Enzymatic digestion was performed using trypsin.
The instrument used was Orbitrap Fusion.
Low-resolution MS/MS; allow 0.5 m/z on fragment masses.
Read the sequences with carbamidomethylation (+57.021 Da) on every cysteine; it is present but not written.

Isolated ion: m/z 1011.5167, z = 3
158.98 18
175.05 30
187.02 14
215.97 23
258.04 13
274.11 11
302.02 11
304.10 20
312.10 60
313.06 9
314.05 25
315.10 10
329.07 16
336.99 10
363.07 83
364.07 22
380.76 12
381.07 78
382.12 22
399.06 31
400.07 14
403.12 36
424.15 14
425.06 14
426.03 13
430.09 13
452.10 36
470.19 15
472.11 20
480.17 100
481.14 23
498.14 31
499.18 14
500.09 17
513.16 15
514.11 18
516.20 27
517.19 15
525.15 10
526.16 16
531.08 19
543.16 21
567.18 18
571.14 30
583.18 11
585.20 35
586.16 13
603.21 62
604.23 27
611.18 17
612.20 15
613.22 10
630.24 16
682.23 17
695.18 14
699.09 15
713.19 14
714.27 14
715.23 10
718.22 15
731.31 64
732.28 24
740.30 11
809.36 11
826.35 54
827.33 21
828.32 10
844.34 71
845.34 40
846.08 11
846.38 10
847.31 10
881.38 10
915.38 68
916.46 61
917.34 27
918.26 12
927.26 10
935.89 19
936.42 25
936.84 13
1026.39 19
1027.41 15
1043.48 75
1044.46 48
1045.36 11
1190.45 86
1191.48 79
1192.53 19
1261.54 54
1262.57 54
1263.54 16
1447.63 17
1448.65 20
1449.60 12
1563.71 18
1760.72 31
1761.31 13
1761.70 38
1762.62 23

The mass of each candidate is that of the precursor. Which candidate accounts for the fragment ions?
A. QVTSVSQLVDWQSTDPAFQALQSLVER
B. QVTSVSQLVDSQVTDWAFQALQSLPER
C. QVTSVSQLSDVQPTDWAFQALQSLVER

Selected: C, QVTSVSQLSDVQPTDWAFQALQSLVER. The b and y ion matches total 13 for A, 8 for B and 17 for C.

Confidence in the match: near certain
Identified fragments:
| m/z | ion |
|---|---|
| 1190.45 | y(10) |
| 1191.48 | y(10) isotope |
| 1043.48 | y(9) |
| 844.34 | y(7) |
| 915.38 | y(8) |
| 731.31 | y(6) |
| 603.21 | y(5) |
| 826.35 | y(7)-H2O or b(8)-NH3 |
| 1261.54 | y(11) |
| 1262.57 | y(11) isotope |
| 1044.46 | y(9) isotope |
| 845.34 | y(7) isotope |
| 403.12 | y(3) |
| 585.20 | b(6)-NH3 or y(5)-H2O |
| 498.14 | b(5)-NH3 or y(4)-H2O |
| 1760.72 | y(15) |
| 399.06 | b(4)-NH3 |
| 175.05 | y(1) |
| 516.20 | y(4) |
| 604.23 | y(5) isotope |
| 732.28 | y(6) isotope |
| 304.10 | y(2) |
| 1026.39 | y(9)-NH3 |
| 158.98 | imm. W |
| 1447.63 | y(12) |
| 329.07 | b(3) |
| 713.19 | b(7)-NH3 or y(6)-H2O |
| 302.02 | y(5)²⁺ or b(6)²⁺ |
| 881.38 | y(15)²⁺ |